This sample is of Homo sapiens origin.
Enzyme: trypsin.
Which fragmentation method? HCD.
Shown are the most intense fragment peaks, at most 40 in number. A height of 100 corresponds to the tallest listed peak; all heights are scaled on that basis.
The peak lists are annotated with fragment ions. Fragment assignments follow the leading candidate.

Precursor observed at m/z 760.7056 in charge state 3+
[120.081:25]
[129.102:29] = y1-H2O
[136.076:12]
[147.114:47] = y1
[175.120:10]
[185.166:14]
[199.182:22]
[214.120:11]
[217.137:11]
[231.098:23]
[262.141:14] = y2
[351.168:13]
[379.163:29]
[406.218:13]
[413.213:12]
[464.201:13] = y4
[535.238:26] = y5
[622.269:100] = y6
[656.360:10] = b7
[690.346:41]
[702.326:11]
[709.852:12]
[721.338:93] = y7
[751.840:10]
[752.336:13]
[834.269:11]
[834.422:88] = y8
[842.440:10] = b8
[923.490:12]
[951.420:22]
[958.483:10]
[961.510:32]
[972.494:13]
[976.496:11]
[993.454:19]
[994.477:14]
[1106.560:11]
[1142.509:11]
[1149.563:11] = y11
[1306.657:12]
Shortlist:
  LGISDVAWSSDSN(deam)LLVSASDDK (75%)
  LGISDVAWSSDSNLLVSASDDK via the M+1 peak (15%)
Protein: WD repeat-containing protein 5 (WDR5, P61964)